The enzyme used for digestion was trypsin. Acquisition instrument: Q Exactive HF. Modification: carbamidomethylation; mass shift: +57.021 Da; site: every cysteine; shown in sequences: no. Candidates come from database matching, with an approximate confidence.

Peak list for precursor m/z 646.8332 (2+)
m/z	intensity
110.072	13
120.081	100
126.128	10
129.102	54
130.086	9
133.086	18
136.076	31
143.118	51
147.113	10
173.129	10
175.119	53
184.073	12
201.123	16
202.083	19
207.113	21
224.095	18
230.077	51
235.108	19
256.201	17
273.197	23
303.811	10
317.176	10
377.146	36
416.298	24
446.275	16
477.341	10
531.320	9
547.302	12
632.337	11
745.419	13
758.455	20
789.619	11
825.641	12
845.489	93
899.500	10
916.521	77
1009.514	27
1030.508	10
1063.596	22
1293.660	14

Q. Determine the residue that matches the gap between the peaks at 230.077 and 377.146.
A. It works out to 147.069, which fits phenylalanine (F) (residue mass 147.068).

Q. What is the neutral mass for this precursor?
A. (m/z − 1.00728) × 2 = 1291.652 Da.

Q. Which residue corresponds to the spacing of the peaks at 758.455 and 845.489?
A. The residue matching the gap of 87.034 is serine (S), residue mass 87.032.

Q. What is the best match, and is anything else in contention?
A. NDFASLNDLKR
Posterior probability: 99%

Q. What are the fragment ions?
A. 120.081 immonium F | 173.129 int(SL-28) | 175.119 y1 | 201.123 int(SL) | 202.083 a2 | 230.077 b2 | 377.146 b3 | 416.298 y3 | 531.320 y4 | 758.455 y6 | 845.489 y7 | 899.500 y8-17 | 916.521 y8 | 1063.596 y9

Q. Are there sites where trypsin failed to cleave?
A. The number of missed sites is 1: after K10.

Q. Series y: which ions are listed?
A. y1, y3, y4, y6, y7, y8 and y9.